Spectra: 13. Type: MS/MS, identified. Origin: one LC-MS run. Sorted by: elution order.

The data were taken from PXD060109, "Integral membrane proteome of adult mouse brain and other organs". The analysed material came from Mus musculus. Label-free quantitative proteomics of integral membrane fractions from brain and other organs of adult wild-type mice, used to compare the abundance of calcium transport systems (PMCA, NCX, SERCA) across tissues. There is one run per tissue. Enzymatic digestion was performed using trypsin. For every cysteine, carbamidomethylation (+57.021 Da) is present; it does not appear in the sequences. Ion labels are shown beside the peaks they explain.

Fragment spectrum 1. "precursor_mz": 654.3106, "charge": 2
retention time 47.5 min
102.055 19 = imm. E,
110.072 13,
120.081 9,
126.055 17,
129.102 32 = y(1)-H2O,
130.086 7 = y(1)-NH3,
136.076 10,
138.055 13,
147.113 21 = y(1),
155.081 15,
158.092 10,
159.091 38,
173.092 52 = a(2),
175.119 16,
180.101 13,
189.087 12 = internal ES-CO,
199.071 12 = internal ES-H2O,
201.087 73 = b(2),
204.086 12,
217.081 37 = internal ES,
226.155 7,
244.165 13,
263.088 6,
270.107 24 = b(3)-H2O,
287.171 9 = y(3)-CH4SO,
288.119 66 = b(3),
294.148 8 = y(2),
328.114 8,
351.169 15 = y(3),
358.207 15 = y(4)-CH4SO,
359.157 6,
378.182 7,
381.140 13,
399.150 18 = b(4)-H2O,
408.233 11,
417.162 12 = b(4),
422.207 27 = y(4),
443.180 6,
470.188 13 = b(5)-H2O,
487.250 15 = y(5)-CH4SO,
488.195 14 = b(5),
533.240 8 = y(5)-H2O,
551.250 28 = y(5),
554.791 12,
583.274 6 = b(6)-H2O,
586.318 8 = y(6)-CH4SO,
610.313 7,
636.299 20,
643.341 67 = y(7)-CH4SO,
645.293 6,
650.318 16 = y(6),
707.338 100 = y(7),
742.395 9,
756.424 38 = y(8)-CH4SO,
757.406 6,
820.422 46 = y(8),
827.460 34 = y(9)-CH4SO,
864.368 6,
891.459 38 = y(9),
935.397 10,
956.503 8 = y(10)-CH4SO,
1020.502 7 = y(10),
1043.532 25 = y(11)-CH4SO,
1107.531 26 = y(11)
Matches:
#1 AESEALGVEAGM[+15.9949]K - 99%
Formula: C53H90N14O22S
Mass error: -0.6 ppm
Share of listed intensity explained: 75%

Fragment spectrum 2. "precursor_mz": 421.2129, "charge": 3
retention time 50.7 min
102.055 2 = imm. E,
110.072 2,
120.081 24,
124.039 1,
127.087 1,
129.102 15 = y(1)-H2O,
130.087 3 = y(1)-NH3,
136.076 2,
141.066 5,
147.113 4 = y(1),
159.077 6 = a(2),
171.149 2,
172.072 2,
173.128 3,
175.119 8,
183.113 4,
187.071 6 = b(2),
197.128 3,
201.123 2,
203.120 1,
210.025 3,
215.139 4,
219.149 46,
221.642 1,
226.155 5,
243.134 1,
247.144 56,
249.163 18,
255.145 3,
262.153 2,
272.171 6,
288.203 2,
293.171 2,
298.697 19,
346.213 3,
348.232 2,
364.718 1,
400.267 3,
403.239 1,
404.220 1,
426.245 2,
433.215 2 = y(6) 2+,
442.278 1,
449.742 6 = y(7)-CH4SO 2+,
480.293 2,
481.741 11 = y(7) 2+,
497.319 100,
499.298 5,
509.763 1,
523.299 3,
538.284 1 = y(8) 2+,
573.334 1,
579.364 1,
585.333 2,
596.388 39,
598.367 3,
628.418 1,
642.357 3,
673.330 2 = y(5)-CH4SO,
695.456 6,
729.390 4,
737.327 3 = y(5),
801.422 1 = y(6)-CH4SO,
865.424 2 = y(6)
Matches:
#1 GEIPKEQWM[+15.9949]K - 90%
Formula: C56H88N14O17S
Mass error: -0.3 ppm
Share of listed intensity explained: 13%
Probably mixed in: FVVPKPR, charge 2, m/z 421.77; its peaks: 175.119 y(1), 247.144 b(2), 272.171 y(2), 346.213 b(3), 400.267 y(3), 497.319 y(4), 596.388 y(5), 695.456 y(6)

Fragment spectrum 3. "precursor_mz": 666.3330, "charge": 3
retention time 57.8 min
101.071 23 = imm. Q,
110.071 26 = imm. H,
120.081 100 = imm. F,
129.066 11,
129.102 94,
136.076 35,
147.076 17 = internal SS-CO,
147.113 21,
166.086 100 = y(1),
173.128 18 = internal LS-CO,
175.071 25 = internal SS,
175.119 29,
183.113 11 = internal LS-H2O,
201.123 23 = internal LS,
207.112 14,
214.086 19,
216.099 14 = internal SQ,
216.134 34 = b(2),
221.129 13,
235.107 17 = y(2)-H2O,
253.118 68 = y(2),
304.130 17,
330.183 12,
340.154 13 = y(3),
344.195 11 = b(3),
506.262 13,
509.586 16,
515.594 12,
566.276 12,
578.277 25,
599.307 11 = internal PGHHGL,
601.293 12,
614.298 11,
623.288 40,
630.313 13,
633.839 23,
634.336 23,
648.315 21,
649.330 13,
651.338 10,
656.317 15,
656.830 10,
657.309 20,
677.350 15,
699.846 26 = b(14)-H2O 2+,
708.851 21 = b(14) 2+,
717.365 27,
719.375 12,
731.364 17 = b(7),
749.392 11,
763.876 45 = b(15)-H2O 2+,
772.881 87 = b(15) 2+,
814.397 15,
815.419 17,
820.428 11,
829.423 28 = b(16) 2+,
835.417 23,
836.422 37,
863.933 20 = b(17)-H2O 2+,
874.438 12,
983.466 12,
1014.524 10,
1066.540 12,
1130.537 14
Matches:
#1 SKQGTTQPGHHGLSQISSF - 90%
Formula: C85H133N27O29
Mass error: +0.5 ppm
Share of listed intensity explained: 49%

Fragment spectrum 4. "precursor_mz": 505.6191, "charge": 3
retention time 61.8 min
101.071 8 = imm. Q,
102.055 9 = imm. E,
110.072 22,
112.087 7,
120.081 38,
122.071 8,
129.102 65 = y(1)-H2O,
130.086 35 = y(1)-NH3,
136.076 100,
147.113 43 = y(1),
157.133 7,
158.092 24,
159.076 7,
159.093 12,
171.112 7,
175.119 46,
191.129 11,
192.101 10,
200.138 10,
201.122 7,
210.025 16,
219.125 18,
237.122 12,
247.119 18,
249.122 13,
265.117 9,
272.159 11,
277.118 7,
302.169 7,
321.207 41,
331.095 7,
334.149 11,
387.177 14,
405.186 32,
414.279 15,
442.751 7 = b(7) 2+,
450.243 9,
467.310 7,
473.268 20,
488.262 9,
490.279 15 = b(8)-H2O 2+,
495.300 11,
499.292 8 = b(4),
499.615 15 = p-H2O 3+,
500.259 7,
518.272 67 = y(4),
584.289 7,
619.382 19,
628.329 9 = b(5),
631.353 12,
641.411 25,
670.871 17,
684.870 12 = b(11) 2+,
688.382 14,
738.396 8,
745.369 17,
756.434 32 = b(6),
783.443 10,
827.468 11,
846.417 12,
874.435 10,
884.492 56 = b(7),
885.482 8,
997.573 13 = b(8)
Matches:
#1 LQEKEKQIEELK - 95%
Formula: C66H115N17O23
Mass error: +0.2 ppm
Share of listed intensity explained: 34%

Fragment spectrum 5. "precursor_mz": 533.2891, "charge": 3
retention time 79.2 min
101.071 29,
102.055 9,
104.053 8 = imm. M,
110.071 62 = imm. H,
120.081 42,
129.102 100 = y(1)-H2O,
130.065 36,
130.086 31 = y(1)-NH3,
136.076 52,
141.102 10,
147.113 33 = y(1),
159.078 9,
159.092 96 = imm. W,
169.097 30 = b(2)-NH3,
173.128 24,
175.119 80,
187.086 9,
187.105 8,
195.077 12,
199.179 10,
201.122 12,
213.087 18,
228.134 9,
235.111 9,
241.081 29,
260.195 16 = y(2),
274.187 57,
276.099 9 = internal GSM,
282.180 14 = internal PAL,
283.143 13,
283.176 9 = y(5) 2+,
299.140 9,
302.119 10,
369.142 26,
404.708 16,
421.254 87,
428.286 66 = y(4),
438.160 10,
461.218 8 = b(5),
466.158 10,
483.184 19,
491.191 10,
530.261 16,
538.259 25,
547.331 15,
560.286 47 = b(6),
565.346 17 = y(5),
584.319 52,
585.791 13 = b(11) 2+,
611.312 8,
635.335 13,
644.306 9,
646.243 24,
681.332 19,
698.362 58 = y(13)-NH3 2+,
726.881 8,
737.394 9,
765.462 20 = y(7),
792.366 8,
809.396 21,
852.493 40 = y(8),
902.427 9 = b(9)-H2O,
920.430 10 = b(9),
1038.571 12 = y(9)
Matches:
#1 KGSMGVWSSIHPALK - 99%
Formula: C72H116N20O19S
Mass error: +0.5 ppm
Share of listed intensity explained: 44%

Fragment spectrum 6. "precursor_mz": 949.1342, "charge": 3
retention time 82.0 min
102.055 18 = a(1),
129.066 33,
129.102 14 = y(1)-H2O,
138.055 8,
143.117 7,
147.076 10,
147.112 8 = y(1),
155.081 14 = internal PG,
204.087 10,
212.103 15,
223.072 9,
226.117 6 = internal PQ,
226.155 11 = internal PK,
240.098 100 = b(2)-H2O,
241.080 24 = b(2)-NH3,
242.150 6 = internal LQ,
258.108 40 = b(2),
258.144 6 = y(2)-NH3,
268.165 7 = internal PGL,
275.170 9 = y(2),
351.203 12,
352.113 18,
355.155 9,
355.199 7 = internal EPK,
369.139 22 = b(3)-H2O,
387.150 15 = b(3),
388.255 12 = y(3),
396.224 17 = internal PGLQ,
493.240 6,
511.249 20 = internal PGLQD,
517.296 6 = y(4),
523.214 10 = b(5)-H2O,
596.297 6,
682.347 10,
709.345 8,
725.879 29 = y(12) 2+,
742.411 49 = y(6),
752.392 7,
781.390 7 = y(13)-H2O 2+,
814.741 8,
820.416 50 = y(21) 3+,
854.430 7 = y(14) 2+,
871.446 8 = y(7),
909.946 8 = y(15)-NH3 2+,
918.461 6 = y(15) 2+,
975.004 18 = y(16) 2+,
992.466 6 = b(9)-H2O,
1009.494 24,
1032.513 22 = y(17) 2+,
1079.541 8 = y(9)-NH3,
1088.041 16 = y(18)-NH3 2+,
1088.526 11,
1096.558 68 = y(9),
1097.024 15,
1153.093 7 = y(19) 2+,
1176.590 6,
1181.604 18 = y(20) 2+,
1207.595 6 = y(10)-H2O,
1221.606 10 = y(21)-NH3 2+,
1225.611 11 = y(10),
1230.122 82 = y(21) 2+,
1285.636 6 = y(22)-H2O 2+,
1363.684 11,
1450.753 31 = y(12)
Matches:
#1 EQEPGLQDLQQEPKEPQEPQELQK - 99%
Formula: C121H193N33O46
Mass error: +1.1 ppm
Share of listed intensity explained: 78%

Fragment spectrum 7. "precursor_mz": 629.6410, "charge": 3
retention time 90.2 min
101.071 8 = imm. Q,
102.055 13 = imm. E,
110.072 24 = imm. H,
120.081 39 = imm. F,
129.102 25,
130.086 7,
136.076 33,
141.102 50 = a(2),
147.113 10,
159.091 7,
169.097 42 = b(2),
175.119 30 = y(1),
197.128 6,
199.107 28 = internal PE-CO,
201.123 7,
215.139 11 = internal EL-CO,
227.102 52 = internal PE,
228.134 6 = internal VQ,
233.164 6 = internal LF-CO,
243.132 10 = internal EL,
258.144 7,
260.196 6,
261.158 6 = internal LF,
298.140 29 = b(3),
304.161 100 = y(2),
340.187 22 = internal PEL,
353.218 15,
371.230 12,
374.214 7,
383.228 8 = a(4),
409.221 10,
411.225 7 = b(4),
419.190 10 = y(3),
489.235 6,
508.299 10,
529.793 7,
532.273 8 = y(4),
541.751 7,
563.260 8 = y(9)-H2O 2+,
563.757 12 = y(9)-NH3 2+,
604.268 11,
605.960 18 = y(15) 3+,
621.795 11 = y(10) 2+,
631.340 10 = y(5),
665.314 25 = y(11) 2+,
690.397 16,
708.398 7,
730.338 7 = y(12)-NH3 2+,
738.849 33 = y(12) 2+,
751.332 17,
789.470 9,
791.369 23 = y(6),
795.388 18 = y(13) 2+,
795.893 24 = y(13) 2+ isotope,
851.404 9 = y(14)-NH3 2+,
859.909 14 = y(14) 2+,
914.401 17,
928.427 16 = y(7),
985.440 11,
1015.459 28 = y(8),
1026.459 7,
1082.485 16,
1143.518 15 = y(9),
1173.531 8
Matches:
#1 APELFSVQSHCVIDER - 99%
Formula: C81H127N23O27S
Mass error: +1.0 ppm
Share of listed intensity explained: 72%

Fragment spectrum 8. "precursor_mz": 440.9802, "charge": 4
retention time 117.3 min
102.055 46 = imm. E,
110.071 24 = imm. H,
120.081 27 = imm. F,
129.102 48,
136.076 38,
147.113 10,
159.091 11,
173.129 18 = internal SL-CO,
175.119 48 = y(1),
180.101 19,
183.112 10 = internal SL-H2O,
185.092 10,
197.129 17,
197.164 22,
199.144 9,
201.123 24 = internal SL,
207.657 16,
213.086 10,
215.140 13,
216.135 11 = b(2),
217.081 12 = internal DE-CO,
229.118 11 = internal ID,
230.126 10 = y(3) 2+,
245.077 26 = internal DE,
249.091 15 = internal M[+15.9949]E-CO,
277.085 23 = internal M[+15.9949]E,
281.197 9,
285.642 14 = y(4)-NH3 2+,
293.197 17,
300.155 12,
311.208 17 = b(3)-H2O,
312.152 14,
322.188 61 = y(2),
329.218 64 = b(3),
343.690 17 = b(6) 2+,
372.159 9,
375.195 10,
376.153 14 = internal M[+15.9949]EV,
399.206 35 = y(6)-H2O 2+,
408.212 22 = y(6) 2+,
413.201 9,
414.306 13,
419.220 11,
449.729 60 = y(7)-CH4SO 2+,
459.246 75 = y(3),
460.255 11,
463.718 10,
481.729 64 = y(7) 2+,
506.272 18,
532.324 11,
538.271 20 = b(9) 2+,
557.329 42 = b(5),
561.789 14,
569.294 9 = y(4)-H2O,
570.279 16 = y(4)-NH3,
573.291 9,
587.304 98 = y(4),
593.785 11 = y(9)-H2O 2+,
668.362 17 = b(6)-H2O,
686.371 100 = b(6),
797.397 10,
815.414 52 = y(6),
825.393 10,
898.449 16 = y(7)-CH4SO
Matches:
#1 KSLIDELM[+15.9949]EVQHFR - 99%
Formula: C77H125N21O24S
Mass error: -0.6 ppm
Share of listed intensity explained: 73%

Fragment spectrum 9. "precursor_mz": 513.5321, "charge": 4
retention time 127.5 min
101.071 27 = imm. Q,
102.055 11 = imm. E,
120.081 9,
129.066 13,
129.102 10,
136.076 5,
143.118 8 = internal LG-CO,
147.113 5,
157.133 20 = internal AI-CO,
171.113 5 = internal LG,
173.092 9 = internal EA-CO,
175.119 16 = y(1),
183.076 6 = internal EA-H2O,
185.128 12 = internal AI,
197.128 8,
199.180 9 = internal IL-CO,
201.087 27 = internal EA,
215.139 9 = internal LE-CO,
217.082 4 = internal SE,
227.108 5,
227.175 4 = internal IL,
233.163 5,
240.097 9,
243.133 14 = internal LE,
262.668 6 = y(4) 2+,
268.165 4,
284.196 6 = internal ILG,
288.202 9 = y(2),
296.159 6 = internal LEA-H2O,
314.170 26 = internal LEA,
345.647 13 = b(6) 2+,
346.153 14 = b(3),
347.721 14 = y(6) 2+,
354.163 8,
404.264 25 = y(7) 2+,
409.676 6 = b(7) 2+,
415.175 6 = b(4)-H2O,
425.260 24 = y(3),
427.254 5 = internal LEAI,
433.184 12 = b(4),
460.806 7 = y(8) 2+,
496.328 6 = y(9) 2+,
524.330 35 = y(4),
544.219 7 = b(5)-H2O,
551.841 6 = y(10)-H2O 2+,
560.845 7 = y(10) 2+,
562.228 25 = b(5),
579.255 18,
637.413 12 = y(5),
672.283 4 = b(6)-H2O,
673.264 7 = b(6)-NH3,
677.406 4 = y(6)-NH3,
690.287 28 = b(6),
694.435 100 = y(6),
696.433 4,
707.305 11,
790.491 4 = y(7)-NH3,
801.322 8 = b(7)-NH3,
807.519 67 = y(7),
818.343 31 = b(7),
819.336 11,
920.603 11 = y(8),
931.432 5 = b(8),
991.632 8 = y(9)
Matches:
#1 KGCSEQQLEAILGIVHLR - 99%
Formula: C88H151N27O27S
Mass error: -0.0 ppm
Share of listed intensity explained: 85%

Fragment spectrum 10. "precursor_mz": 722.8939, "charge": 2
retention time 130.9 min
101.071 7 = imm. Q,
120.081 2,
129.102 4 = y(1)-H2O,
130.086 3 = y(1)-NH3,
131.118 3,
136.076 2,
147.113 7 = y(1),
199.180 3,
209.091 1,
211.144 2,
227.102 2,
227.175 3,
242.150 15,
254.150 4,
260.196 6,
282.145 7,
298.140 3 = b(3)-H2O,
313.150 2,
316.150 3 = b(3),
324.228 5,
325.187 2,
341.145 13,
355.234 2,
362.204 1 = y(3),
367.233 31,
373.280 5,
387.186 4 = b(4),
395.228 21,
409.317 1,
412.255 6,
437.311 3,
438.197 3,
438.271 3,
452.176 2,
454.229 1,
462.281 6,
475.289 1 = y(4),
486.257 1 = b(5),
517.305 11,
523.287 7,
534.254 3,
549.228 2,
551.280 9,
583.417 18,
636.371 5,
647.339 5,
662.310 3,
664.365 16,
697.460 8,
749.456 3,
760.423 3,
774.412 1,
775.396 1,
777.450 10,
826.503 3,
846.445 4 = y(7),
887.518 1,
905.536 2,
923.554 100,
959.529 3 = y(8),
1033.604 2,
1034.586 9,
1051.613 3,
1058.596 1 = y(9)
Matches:
#1 DSLAVLGQWIQSK - 90%
Formula: C65H105N17O20
Mass error: +0.7 ppm
Share of listed intensity explained: 10%

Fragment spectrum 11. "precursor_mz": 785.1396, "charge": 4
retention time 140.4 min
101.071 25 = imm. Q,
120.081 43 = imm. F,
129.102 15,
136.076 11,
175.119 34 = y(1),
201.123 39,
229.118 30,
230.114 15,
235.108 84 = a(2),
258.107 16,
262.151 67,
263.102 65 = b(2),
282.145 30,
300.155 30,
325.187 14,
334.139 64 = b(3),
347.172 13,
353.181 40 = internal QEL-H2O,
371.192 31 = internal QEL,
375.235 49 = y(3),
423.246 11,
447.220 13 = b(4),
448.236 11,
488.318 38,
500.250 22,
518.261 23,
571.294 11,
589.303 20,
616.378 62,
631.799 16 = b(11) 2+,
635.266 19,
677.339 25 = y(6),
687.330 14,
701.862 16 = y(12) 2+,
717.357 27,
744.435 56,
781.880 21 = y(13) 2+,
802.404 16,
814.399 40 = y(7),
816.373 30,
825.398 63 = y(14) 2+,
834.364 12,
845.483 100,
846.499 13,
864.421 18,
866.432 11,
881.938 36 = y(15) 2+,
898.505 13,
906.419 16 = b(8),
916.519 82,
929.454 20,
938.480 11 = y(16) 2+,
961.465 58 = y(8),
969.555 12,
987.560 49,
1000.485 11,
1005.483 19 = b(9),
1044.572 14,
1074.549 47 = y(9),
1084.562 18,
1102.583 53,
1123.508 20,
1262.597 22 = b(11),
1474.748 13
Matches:
#1 DFAISKEDVQELLSCTNIIFHCAATVR - 99%
Formula: C136H217N37O44S2
Mass error: -0.9 ppm
Share of listed intensity explained: 43%

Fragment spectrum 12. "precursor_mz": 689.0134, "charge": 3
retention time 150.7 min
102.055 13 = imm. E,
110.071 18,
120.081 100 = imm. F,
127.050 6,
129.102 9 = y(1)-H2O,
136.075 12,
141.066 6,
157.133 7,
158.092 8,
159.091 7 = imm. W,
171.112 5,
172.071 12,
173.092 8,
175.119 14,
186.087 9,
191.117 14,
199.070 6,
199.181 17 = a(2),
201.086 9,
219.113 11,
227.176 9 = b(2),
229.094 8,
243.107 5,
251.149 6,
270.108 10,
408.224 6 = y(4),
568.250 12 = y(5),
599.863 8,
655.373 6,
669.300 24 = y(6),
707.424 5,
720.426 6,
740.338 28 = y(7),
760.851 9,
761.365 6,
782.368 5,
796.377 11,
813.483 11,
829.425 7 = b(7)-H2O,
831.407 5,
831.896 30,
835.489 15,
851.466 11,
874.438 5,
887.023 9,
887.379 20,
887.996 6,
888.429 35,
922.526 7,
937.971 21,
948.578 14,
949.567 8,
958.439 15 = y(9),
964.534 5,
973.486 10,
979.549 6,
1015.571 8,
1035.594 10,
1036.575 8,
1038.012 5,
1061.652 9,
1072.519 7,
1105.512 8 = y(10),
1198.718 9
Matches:
#1 ILEWFASIFAFATCGGFK - 90%
Formula: C101H141N21O24S
Mass error: +0.2 ppm
Share of listed intensity explained: 33%

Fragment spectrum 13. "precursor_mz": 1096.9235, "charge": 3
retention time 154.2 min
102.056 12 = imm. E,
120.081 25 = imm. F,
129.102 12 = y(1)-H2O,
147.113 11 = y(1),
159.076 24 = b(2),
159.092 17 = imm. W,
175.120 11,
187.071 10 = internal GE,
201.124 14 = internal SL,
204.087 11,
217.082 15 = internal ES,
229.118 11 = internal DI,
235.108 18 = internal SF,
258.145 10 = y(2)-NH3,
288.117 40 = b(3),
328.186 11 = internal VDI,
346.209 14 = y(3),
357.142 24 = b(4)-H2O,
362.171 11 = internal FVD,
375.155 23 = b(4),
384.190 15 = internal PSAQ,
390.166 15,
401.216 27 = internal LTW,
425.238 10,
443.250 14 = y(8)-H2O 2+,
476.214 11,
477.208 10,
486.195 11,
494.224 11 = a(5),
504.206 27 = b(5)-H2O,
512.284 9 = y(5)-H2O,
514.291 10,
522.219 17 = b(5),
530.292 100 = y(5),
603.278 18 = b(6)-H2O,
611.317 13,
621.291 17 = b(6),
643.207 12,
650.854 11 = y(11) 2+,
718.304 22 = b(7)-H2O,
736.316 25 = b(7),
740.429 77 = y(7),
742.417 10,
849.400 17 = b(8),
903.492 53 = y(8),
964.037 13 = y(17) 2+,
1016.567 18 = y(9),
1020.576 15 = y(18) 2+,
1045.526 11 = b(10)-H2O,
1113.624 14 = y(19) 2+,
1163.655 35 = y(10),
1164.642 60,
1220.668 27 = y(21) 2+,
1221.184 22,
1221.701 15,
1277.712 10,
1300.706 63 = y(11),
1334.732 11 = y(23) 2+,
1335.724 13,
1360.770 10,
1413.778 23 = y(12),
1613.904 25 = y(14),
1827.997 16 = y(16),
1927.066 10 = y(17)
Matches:
#1 TGESFVDILTWLVDVSLIHFIYPLPSAQK - 99%
Formula: C157H238N34O43
Mass error: +0.1 ppm
Share of listed intensity explained: 80%